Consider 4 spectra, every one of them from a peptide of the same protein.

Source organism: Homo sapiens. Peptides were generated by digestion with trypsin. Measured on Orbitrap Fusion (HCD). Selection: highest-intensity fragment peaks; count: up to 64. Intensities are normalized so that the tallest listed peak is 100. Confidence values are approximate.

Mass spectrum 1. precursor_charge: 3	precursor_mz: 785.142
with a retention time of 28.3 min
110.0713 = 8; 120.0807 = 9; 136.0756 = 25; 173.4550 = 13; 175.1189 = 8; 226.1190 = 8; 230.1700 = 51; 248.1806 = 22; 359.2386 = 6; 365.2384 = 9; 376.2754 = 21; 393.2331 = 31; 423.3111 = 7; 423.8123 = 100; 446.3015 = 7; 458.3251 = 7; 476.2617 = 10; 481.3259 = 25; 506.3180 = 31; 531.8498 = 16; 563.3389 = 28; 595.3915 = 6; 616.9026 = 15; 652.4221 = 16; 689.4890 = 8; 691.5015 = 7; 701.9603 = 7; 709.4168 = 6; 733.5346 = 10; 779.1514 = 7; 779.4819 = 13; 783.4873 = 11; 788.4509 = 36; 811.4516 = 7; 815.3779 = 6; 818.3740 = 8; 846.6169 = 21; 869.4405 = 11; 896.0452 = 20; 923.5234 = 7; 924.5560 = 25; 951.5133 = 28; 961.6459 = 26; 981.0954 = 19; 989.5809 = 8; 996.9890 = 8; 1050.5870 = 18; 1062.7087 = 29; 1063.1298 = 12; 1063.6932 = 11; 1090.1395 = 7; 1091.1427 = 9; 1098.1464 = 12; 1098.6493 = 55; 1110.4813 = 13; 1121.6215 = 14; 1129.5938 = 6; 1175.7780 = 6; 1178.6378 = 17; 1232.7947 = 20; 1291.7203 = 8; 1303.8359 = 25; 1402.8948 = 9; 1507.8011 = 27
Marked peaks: y1 +K(tmt) (376.2754); y2 +K(tmt) (733.5346); y3 +L (846.6169); y3++ (423.8123); y4 +N(deam) (961.6459); y4++ (481.3259); y5++ +T (531.8498); y6 +I (1175.7780); y7 +G (1232.7947); y7++ (616.9026); y8 +A (1303.8359); y8++ (652.4221); y9 +V (1402.8948); y9++ (701.9603); y10++ +Y (783.4873); y12++ +PQ (896.0452); y13++ +G (924.5560); y14++ +L (981.0954); b1 +(tmt)-Y (393.2331); b2 +L (506.3180); b3 +G (563.3389); b5 +PQ (788.4509); b6 +Y (951.5133); b7 +V (1050.5870); b8 +A (1121.6215); b9 +G (1178.6378); b10 +I (1291.7203); b12 +TN(deam) (1507.8011); b14++ +LK(tmt) (989.5809); a1 (365.2384); a6 (923.5234); internal PQ (226.1190); imm. Y (136.0756); tag ion (230.1700)
Best match: (tmt)-YLGPQYVAGITN(deam)LK(tmt)K(tmt) - confident, 99%

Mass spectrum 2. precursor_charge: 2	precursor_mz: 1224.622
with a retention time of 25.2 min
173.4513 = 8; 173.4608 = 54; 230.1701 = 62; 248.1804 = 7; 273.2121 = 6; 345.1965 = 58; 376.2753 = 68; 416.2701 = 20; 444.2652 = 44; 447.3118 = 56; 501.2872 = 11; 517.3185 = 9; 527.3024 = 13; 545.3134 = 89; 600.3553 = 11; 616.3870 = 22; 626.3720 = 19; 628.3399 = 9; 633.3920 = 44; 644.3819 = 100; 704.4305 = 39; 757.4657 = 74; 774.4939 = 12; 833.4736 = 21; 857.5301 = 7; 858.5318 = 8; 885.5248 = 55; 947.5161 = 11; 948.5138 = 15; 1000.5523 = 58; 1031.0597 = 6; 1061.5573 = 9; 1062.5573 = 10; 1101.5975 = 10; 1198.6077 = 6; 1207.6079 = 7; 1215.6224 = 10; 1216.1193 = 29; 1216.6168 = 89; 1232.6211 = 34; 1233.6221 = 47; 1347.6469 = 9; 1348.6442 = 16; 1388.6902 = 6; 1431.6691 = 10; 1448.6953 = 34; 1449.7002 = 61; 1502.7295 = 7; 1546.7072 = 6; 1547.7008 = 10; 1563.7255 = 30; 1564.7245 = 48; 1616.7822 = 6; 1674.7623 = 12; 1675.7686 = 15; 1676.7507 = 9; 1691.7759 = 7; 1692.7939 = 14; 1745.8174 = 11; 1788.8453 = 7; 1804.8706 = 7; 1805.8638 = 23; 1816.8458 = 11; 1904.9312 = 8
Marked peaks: y1 +K(tmt) (376.2753); y2 +A (447.3118); y3 +W (633.3920); y4 +A (704.4305); y5 +E (833.4736); y6 +N (947.5161); y7 +N (1061.5573); y9 +GN (1232.6211); y10 +D (1347.6469); y11 +T (1448.6953); y12 +N(deam) (1563.7255); y13 +Q (1691.7759); y14 +L (1804.8706); b1 +(tmt)-D (345.1965); b2 +V (444.2652); b3 +T (545.3134); b4 +V (644.3819); b5 +L (757.4657); b6 +Q (885.5248); b7 +N(deam) (1000.5523); b8 +T (1101.5975); b9 +D (1216.6168); y11-NH3 (1431.6691); y12-NH3 (1546.7072); y13-NH3 (1674.7623); b3-H2O (527.3024); b4-H2O (626.3720); b9-H2O (1198.6077); a2 (416.2701); a3 (517.3185); a4 (616.3870); a6 (857.5301); p-H2O++ (1215.6224); p-NH3++ (1216.1193); tag ion (230.1701); a6 iso1 (858.5318); y7 iso1 (1062.5573); y9 iso1 (1233.6221); y12-NH3 iso1 (1547.7008); y12 iso1 (1564.7245); y13-NH3 iso1 (1675.7686)
Best match: (tmt)-DVTVLQN(deam)TDGNNNEAWAK(tmt) - confident, 99%

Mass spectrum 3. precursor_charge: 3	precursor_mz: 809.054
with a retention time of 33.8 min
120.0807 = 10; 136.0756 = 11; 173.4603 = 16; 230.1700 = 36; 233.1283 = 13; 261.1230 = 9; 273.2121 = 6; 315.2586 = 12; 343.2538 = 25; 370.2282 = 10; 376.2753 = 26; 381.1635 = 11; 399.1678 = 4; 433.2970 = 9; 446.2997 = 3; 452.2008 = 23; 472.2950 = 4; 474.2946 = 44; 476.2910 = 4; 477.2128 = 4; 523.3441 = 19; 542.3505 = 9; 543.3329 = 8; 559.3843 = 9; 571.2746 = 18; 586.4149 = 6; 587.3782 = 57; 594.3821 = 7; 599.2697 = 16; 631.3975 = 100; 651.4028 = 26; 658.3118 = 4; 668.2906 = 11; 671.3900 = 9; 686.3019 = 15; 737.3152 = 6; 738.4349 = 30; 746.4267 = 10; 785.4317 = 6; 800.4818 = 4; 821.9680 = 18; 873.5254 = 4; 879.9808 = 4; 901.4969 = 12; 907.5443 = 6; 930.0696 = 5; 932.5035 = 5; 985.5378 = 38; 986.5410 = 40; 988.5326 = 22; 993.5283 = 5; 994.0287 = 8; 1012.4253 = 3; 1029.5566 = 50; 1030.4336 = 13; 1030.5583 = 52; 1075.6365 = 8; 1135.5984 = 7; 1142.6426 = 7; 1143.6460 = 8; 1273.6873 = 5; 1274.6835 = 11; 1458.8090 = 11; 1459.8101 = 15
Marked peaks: y1 +K(tmt) (376.2753); y2 +F (523.3441); y3 +A (594.3821); y4 +G (651.4028); y5 +S (738.4349); y6 +Y (901.4969); y7 +S (988.5326); y8 +F (1135.5984); b1 +(tmt)-C(triox) (381.1635); b2 +A (452.2008); b3 +F (599.2697); b4 +S (686.3019); b7 +SQE (1030.4336); b4-H2O (668.2906); b7-H2O (1012.4253); a3 (571.2746); imm. F (120.0807); imm. Y (136.0756); tag ion (230.1700)
Best match: (tmt)-C(triox)AFSSQEPYFSYSGAFK(tmt) - probable, 90%

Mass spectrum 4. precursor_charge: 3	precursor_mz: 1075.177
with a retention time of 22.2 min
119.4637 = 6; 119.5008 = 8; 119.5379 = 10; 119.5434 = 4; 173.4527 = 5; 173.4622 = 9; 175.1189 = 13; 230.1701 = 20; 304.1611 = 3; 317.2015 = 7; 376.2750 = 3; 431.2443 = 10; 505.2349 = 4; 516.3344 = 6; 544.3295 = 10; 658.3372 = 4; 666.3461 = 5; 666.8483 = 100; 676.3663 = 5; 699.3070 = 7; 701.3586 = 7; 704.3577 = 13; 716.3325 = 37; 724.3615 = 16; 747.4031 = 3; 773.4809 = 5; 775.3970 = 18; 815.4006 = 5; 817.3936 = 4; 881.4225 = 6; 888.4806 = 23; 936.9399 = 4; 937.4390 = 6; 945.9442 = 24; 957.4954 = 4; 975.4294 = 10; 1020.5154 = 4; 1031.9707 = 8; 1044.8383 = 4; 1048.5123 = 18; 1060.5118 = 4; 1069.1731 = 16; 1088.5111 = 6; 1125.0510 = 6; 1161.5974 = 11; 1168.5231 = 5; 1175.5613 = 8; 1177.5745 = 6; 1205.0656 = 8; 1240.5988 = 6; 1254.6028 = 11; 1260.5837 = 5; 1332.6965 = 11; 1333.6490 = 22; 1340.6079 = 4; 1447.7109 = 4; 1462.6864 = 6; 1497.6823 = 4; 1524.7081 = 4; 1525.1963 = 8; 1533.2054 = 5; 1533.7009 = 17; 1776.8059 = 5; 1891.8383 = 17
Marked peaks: y1 +R (175.1189); y2 +E (304.1611); y4 +SN (505.2349); y6 +PN (716.3325); y7 +V (815.4006); y8 +C(cam) (975.4294); y9 +K(tmt) (1332.6965); y9++ (666.8483); y10 +N(deam) (1447.7109); y10++ (724.3615); y12++ +GE (817.3936); y13++ +Q (881.4225); y14++ +E (945.9442); y16++ +GD (1031.9707); y17++ +I (1088.5111); y18++ +C(cam) (1168.5231); y20++ +AL (1260.5837); y21++ +C(cam) (1340.6079); b1 +(tmt)-S (317.2015); b2 +N (431.2443); b3 +L (544.3295); b4 +C(cam) (704.3577); b5 +A (775.3970); b6 +L (888.4806); b7 +C(cam) (1048.5123); b8 +I (1161.5974); b10 +GD (1333.6490); b11 +E (1462.6864); b14 +QGE (1776.8059); b15 +N(deam) (1891.8383); b16++ +K(tmt) (1125.0510); b17++ +C(cam) (1205.0656); b18++ +V (1254.6028); b23++ (1525.1963); y6-NH3 (699.3070); y9-NH3++ (658.3372); y14-H2O++ (936.9399); y14-NH3++ (937.4390); a3 (516.3344); a4 (676.3663); a5 (747.4031); a7 (1020.5154); p-H2O+++ (1069.1731); tag ion (230.1701)
Best match: (tmt)-SNLC(cam)ALC(cam)IGDEQGEN(deam)K(tmt)C(cam)VPNSNER - confident, 99%

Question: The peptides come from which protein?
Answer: Lactotransferrin (LTF, P02788).

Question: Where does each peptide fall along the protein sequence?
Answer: CAFSSQEPYFSYSGAFK (200-216), SNLCALCIGDEQGENKCVPNSNER (520-543), DVTVLQNTDGNNNEAWAK (566-583), YLGPQYVAGITNLKK (681-695).

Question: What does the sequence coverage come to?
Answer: 10% coverage, from 74 of 710 residues.